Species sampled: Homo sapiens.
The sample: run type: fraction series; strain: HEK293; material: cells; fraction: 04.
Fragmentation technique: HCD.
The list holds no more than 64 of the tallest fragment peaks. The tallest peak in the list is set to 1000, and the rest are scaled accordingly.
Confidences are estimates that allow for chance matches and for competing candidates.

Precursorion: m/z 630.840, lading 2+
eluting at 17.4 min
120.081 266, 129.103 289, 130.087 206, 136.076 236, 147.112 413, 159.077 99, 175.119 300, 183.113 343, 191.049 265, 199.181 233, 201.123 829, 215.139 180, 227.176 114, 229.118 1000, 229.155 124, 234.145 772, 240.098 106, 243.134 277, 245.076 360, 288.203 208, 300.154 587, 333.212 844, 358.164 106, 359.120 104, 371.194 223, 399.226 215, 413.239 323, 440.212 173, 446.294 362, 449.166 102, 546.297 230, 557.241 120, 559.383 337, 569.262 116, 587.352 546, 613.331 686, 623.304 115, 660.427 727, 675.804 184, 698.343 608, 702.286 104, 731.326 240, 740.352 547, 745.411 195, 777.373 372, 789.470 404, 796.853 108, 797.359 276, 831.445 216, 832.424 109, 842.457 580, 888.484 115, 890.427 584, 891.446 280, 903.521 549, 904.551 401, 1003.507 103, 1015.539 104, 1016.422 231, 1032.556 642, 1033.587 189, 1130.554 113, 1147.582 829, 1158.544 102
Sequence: LDENETLIVSK - high, 99%
Calculated monoisotopic mass: 1259.6609 Da
Explained intensity: 47%
Bonds covered: 10 of 10
Protein's organism: Homo sapiens
Explained peaks: y1 at 147.112, y2 at 234.145, y3 at 333.212, y4 at 446.294, y5 at 559.383, y6 at 660.427, y7 at 789.470, y8 at 903.521, y9 at 1032.556, y10 at 1147.582, b2 at 229.118, b3 at 358.164, b6 at 702.286, y1-H2O at 129.103, y1-NH3 at 130.087, y10-NH3 at 1130.554, b7-H2O at 797.359, a2 at 201.123, internal LI-CO at 199.181, internal TL at 215.139, internal LI at 227.176, internal DE at 245.076, internal DEN at 359.120